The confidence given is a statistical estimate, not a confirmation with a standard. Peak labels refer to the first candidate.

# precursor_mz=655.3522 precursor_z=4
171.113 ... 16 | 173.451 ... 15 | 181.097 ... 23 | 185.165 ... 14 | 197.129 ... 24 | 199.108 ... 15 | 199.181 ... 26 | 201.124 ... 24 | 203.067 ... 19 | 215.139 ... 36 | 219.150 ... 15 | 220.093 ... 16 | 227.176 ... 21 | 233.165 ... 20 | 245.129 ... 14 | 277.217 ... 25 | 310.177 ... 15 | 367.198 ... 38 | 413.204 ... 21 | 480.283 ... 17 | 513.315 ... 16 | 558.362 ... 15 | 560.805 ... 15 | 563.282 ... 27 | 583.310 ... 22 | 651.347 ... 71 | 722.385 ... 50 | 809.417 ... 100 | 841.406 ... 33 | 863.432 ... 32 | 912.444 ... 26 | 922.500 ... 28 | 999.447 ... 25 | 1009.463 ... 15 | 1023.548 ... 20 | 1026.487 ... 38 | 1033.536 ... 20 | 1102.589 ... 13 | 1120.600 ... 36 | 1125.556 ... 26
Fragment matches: 310.177 [y2] | 367.198 [y3] | 480.283 [y4] | 651.347 [y6] | 722.385 [y7] | 809.417 [y8] | 922.500 [y9] | 1023.548 [y10] | 1120.600 [y11] | 560.805 [y11(2+)] | 583.310 [b6] | 841.406 [b9] | 912.444 [b10] | 1026.487 [b11] | 1125.556 [b12] | 1102.589 [y11-18] | 1009.463 [b11-17] | 171.113 [int(IG)] | 181.097 [int(PT-18)] | 197.129 [int(TL-18)] | 199.108 [int(PT)] | 199.181 [int(LI-28)] | 201.124 [int(LS)] | 203.067 [int(SD)] | 215.139 [int(TL)] | 227.176 [int(LI)] | 245.129 [int(FP)] | 413.204 [int(PLSD)]
ID: APLSDVSGNANVLIFPTLSAGNIGYK
Assignment confidence: firm, 99%
Runners-up: none
Modifications: none; Molecular formula: C118H188N30O37; Theoretical neutral mass: 2617.3752 Da; Precursor mass error: +1.7 ppm; Intensity explained: 77%; Cleavages seen: 14 of 25; Protein: Phosphate acetyltransferase (pta, D5RD20); Protein's organism: Fusobacterium nucleatum; Precursor neutral mass: 2617.380 Da; Order taken from the database: A1-V6, S7-N9, L13-F15, G21-N22, Y25-K26

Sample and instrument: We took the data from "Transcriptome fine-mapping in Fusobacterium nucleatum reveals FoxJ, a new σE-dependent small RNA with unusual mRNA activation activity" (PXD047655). The sample derives from Fusobacterium nucleatum subsp. nucleatum ATCC 23726. Sample details: strain: ATCC 23726; material: cells; genome: NZ_CP028109.1. Cleaved with trypsin. Spectra were recorded on Orbitrap Fusion using HCD fragmentation.